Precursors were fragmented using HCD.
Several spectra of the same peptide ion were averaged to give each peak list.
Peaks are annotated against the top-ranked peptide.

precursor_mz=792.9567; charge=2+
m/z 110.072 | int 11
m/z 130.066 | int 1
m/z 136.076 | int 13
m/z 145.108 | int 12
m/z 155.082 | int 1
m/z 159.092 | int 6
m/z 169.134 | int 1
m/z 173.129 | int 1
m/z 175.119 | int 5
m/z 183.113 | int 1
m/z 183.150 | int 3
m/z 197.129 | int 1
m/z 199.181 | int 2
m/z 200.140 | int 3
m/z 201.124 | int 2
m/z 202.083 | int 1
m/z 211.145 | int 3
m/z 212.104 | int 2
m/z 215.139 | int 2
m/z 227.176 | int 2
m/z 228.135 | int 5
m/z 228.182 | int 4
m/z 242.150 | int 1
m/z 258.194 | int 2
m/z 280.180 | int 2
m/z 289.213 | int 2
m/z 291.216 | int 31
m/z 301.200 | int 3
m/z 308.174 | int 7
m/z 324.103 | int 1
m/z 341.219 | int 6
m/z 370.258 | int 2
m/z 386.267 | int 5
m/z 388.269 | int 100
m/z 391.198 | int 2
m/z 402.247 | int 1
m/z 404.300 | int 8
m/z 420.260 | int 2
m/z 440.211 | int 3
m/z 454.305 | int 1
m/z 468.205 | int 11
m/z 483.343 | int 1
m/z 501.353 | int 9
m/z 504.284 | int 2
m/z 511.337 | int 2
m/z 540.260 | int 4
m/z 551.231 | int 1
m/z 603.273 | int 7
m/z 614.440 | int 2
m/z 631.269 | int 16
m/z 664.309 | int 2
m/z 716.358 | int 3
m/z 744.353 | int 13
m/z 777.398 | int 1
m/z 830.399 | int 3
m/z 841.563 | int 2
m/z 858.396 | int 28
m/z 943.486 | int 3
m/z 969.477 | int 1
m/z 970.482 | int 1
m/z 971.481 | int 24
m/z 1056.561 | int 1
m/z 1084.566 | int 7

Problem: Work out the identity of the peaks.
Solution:
* 136.076 = Y immonium
* 145.108 = whole tag
* 183.150 = IP-CO internal
* 199.181 = LI-CO internal
* 200.140 = LN-CO internal
* 211.145 = IP internal
* 227.176 = LI internal
* 228.135 = LN internal
* 280.180 = a1
* 291.216 = y1
* 308.174 = b1
* 324.103 = C[Carbamidomethyl]Y internal
* 341.219 = LNL internal
* 370.258 = y2-H2O
* 388.269 = y2
* 391.198 = YLN internal
* 440.211 = a2
* 454.305 = LNLI internal
* 468.205 = b2
* 483.343 = y3-H2O
* 501.353 = y3
* 504.284 = YLNL internal
* 551.231 = C[Carbamidomethyl]YLN internal
* 603.273 = a3
* 614.440 = y4
* 631.269 = b3
* 716.358 = a4
* 744.353 = b4
* 830.399 = a5
* 841.563 = y6
* 858.396 = b5
* 943.486 = a6
* 971.481 = b6
* 1056.561 = a7
* 1084.566 = b7

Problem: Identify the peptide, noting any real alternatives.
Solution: [iTRAQ4plex]-YC[Carbamidomethyl]YLNLIIPK[iTRAQ4plex]
Estimated confidence: near certain

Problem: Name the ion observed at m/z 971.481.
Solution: The ion b6 gives the peak at m/z 971.481; it corresponds to the first 6 residues (YCYLNL), charge 1+.